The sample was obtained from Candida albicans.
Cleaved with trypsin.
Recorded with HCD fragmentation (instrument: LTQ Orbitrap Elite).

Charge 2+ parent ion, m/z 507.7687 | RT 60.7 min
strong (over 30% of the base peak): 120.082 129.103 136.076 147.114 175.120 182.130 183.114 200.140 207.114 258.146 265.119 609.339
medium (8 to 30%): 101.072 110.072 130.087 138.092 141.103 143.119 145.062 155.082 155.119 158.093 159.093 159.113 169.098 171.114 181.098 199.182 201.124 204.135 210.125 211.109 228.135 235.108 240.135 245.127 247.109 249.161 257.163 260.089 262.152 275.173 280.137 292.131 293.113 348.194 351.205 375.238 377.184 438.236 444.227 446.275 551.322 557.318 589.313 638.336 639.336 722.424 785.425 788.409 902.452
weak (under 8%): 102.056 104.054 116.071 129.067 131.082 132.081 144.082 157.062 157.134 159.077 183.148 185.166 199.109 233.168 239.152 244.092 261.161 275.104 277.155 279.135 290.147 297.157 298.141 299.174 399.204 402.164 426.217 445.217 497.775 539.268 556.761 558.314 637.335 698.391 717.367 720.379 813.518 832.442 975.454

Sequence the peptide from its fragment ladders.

The precursor at m/z 507.7687 with charge 2+ has a neutral mass of 1013.523 Da.

With water plus a proton (19.018) as the starting point, the y ladder from the C-terminus reads:
y1 175.120: +156.102 = R
y2 262.152: +87.032 = S
y3 375.238: +113.086 = L/I
y4 446.275: +71.037 = A
y5 609.339: +163.064 = Y
y6 722.424: +113.085 = L/I
MH+ exceeds the last y ion by 292.11, corresponding to a gap, perhaps E + Y

That gives <292.11>LYALSR; these steps do not settle the rest. Each L may be isoleucine.

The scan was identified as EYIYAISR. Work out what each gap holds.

292.11: EY, 292.106 by calculation
The peptide's calculated mass is 1013.518 Da.

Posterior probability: 0.99
Peak annotations: 102.06 = a1, 136.08 = immonium Y, 158.09 = y1-NH3, 175.12 = y1, 245.13 = y2-NH3, 262.15 = y2, 265.12 = a2, 275.10 = b2-H2O, 293.11 = b2, 375.24 = y3, 446.28 = y4, 609.34 = y5, 722.42 = y6